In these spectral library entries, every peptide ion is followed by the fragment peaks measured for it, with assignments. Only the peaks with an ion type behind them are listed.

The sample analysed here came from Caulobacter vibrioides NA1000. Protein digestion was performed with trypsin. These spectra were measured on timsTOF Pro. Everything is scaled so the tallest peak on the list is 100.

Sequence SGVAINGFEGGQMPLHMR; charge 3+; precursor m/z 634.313
243.108   3 <internal-GGQ>
244.128   26 <b3>
285.155   3 <internal-ING>
287.171   5 <a4>
297.155   4 <b4-H2O>
306.159   12 <y2>
315.166   29 <b4>
319.140   12 <internal-NGF>
334.140   3 <internal-GFE>
356.194   3 <internal-AING>
372.151   3 <internal-EGGQ>
400.256   9 <a5>
426.192   4 <y3-NH3>
428.251   8 <b5>
443.218   20 <y3>
448.182   7 <internal-NGFE>
556.303   8 <y4>
569.268   4 <y10-H2O 2+>
636.330   5 <y5-NH3>
653.355   100 <y5>
671.310   2 <y12-H2O 2+>
728.329   9 <y13-H2O 2+>
767.373   3 <y6-NH3>
784.395   34 <y6>
784.870   5 <y14-H2O 2+>
912.456   9 <y7>
969.475   17 <y8>
1009.473   4 <y9-NH3>
1026.497   56 <y9>
1137.532   6 <y10-H2O>
1155.541   39 <y10>
1302.611   16 <y11>
1342.615   3 <y12-NH3>
1359.631   38 <y12>
1473.676   74 <y13>
1569.731   6 <y14-NH3>
1586.759   35 <y14>
1639.770   11 <y15-H2O>
1657.797   43 <y15>
1756.870   3 <y16>
Probability: 0.99